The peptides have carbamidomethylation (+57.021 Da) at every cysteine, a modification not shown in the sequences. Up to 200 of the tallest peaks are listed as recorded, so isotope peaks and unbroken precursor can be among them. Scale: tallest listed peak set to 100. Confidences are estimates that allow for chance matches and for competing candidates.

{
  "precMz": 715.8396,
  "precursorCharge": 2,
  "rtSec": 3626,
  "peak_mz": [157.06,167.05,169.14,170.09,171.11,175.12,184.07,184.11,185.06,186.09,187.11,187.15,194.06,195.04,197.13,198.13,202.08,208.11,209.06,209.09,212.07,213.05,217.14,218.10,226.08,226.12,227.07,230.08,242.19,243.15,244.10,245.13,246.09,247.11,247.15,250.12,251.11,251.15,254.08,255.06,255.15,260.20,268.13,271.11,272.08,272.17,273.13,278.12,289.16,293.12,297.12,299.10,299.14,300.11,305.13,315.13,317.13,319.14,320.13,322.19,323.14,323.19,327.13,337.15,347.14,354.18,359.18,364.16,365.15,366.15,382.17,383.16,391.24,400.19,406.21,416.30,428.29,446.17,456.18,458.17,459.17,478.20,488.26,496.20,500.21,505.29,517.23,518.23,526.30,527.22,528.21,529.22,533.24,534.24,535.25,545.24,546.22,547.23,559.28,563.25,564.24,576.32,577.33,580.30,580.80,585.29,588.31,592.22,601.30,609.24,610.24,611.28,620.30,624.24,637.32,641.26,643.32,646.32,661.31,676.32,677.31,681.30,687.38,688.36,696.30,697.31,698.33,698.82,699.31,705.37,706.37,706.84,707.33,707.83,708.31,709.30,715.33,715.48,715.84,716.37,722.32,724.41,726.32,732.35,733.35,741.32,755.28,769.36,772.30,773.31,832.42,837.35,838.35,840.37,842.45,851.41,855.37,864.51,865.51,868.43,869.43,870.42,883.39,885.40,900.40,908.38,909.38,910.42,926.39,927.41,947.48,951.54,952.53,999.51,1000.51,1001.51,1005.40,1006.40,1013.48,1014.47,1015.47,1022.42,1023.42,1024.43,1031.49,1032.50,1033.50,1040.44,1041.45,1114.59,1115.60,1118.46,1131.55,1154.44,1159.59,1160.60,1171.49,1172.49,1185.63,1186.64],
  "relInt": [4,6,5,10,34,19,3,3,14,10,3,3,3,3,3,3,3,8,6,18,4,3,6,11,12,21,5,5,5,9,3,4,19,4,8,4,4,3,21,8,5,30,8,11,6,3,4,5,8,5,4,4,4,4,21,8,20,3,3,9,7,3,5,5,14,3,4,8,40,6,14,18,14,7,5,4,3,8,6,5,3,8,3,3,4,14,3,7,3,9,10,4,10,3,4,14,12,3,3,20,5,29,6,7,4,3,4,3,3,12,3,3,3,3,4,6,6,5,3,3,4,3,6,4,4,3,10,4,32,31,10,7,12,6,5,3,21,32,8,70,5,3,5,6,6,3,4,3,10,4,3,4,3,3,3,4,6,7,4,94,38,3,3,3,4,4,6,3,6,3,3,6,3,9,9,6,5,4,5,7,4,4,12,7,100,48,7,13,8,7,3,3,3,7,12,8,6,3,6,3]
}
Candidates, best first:
- (+42.01)-DNKYYEANMIK (strong)
PTMs: acetylation on the N-terminus; Calculated mass: 1429.6548 Da; Intensity explained: 49%; Backbone bonds with an ion: 9 of 10; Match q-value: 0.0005; Precursor neutral mass: 1429.665 Da; Residues whose order the peaks leave open: I10-K11
Identified fragments:
mz,ion
260.20,y2
391.24,y3
505.29,y4
576.32,y5
705.37,y6
868.43,y7
1031.49,y8
1159.59,y9
580.30,y9(2+)
637.32,y10(2+)
400.19,b3
563.25,b4
726.32,b5
855.37,b6
926.39,b7
1040.44,b8
1171.49,b9
242.19,y2-H2O
488.26,y4-NH3
851.41,y7-NH3
1013.48,y8-H2O
1014.47,y8-NH3
254.08,b2-H2O
255.06,b2-NH3
382.17,b3-H2O
383.16,b3-NH3
545.24,b4-H2O
546.22,b4-NH3
708.31,b5-H2O
709.30,b5-NH3
837.35,b6-H2O
908.38,b7-H2O
1022.42,b8-H2O
1023.42,b8-NH3
1154.44,b9-NH3
244.10,a2
535.25,a4
706.84,p-H2O(2+)
707.33,p-NH3(2+)
715.84,p(2+)
186.09,AN internal
217.14,MI-CO internal
218.10,NM-CO internal
243.15,NK internal
245.13,MI internal
246.09,NM internal
293.12,YE internal
297.12,EAN-H2O internal
299.14,YY-CO internal
315.13,EAN internal
317.13,ANM internal
327.13,YY internal
359.18,NMI internal
406.21,NKY internal
456.18,YYE internal
478.20,YEAN internal
527.22,YYEA internal
547.23,b4-NH3 13C
577.33,y5 13C
580.80,y9(2+) 13C
706.37,y6 13C
707.83,p-NH3(2+) 13C
838.35,b6-H2O 13C
869.43,y7 13C
1015.47,y8-NH3 13C
1024.43,b8-NH3 13C
1032.50,y8 13C
1033.50,y8 13C2
1160.60,y9 13C
1172.49,b9 13C

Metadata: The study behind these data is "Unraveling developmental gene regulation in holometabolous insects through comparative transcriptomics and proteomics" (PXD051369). The sample analysed here came from Bombyx mori. The sample: material: whole animal; time: egg, freshly laid (white); stage: egg. The peptides come from proteins digested with trypsin. The instrument in this experiment was Orbitrap Exploris 480; ions were fragmented by HCD.